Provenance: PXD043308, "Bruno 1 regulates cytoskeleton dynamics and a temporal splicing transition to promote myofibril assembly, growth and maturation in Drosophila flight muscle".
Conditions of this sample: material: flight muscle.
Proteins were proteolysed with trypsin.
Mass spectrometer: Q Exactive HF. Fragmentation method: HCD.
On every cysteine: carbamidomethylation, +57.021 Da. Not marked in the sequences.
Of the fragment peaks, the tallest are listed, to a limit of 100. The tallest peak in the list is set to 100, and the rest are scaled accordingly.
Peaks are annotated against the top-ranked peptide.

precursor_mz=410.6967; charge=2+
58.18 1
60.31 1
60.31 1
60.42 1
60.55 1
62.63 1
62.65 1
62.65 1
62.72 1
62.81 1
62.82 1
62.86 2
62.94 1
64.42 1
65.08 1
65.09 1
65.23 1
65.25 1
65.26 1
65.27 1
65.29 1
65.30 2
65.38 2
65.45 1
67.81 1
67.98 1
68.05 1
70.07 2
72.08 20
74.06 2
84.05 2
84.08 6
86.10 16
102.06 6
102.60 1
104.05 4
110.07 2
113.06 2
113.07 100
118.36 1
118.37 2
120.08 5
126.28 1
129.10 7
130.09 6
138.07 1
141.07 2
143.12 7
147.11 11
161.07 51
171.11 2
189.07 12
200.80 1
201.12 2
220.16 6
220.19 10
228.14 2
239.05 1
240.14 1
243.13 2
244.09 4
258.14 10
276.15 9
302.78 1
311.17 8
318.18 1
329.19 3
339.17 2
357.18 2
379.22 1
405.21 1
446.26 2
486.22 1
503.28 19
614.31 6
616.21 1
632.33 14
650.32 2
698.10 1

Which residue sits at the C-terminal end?
That is lysine (K).

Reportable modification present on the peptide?
No, none.

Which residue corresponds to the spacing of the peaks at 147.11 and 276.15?
Peak-to-peak difference 129.04; matches glutamate (E), residue mass 129.04.

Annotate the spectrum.
84.05 is immonium E-H2O, 84.08 is immonium K-NH3, 86.10 is immonium L/I, 102.06 is immonium E, 104.05 is immonium M, 129.10 is y1-H2O, 130.09 is y1-NH3, 147.11 is y1, 161.07 is a2, 189.07 is b2, 228.14 is int. GGL, 244.09 is int. EGG, 258.14 is y2-H2O, 276.15 is y2, 357.18 is int. EGGL, 446.26 is y4, 503.28 is y5, 614.31 is y6-H2O, 632.33 is y6

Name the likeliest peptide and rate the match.
1. GMEGGLEK - near certain, 99%

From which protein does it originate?
Titin (sls, Q9I7U4), residues 3370 to 3377.

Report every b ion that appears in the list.
b2.